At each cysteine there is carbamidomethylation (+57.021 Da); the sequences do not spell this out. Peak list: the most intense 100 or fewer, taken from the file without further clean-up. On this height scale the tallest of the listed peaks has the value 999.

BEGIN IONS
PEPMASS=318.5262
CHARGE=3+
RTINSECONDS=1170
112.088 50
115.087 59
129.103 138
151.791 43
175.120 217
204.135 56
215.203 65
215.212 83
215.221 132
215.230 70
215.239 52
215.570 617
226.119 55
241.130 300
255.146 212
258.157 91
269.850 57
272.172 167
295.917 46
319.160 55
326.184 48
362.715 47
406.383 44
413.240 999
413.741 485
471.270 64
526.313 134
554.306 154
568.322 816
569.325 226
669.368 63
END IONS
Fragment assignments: 175.12 (y1) | 272.17 (y2) | 471.27 (y4) | 568.32 (y5) | 362.72 (y6^2) | 413.24 (y7^2) | 255.15 (y2-17) | 326.18 (y3-17) | 226.12 (internal-PQ) | 258.16 (internal-TR) | 112.09 (imm R-17) | 413.74 (y7^2 isotope) | 569.33 (y5 isotope)
Candidate sequences:
1) KTRPQAPR [99%]
Modifications: none | Error: +0.1 ppm | Intensity explained: 62%

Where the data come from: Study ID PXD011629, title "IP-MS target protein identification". Experimental condition: material: SDS-PAGE gel band of immunoprecipitate; treatment: immunoprecipitation with monoclonal antibody; extract: antibody pull-down, in-gel digest. Proteolytic enzyme: trypsin. The spectra were recorded with HCD fragmentation.